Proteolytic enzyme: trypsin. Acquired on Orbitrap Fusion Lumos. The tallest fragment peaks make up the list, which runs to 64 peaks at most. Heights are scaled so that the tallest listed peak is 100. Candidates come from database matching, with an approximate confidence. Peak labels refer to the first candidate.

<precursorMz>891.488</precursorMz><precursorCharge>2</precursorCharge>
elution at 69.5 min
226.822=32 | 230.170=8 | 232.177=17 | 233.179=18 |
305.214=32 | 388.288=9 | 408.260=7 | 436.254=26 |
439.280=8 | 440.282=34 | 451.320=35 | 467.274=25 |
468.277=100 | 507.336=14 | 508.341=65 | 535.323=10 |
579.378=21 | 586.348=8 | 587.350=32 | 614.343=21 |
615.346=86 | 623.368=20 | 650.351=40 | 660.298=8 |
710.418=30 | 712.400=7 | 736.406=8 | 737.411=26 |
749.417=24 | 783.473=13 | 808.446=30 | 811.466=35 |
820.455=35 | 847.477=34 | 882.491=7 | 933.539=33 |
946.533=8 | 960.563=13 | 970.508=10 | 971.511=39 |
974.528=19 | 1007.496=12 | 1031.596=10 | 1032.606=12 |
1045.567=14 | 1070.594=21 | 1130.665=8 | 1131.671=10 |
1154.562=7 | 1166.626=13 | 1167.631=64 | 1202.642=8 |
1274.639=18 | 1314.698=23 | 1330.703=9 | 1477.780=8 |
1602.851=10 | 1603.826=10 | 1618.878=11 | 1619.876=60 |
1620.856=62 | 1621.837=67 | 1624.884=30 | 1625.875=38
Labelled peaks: 451.320 -> y(1) +K[TMTpro], 508.341 -> y(2) +G, 623.368 -> y(3) +D, 737.411 -> y(4) +N, 808.446 -> y(5) +A, 971.511 -> y(6) +Y, 1167.631 -> y(8) +PV, 1314.698 -> y(9) +F, 468.277 -> b(1) +[TMTpro]-Y, 615.346 -> b(2) +F, 712.400 -> b(3) +P, 811.466 -> b(4) +V, 974.528 -> b(5) +Y, 1045.567 -> b(6) +A, 1274.639 -> b(8) +ND, 440.282 -> a(1), 587.350 -> a(2), 783.473 -> a(4), 946.533 -> a(5), 882.491 -> parent-H2O++, 660.298 -> internal PVYAND, 305.214 -> tag ion
Rank 1: [TMTpro]-YFPVYANDGK[TMTpro], almost certain
PTMs: a TMTpro tag on the N-terminus and a TMTpro tag on K10; Chemical formula: C72[13C]14H126N14[15N]4O22; Cleavages seen: 9 of 9; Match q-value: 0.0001; Measured neutral mass: 1780.961 Da
Likely interfering peptide: [TMTpro]-MVDVALHMQK[TMTpro]/2 at m/z 890.51, with 535.323 -> b(2), 579.378 -> y(2), 650.351 -> b(3), 710.418 -> y(3), 749.417 -> b(4), 820.455 -> b(5), 847.477 -> y(4), 933.539 -> b(6), 960.563 -> y(5), 1031.596 -> y(6), 1070.594 -> b(7), 1130.665 -> y(7)